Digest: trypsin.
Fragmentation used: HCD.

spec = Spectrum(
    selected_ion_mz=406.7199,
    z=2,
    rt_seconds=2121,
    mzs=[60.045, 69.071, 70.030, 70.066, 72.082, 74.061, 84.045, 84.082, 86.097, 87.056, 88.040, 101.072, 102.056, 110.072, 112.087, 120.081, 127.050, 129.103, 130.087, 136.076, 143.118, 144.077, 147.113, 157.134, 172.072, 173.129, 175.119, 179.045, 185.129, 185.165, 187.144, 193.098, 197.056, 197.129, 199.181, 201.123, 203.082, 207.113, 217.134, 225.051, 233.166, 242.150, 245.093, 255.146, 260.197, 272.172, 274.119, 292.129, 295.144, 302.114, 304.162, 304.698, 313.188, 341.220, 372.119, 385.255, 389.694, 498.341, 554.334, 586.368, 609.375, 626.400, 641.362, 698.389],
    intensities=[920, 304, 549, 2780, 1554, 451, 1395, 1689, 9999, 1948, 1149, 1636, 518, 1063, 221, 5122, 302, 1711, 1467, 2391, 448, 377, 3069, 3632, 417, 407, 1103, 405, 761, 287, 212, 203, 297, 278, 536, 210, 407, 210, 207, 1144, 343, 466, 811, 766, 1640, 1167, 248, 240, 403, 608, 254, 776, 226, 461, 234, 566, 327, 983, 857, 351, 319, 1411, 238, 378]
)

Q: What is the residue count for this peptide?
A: Number of residues: 7.

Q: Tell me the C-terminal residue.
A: Lysine, i.e. K.

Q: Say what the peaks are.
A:
60.045 → S immonium
84.082 → K-NH3 immonium
86.097 → L/I immonium
87.056 → a(1)
120.081 → F immonium
129.103 → y(1)-H2O
130.087 → y(1)-NH3
144.077 → a(2)
147.113 → y(1)
172.072 → b(2)
260.197 → y(2)
274.119 → int(GSF-H2O)
292.129 → int(GSF)
554.334 → y(4)
641.362 → y(5)
698.389 → y(6)

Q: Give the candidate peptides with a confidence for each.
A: NGSFFLK
P(correct): 0.95

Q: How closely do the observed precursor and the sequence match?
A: Error in ppm: +3.0 (calculated m/z 406.7187).

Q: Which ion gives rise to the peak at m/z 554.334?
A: m/z 554.334 is identified as y(4), representing the last 4 residues (FFLK), charge 1+.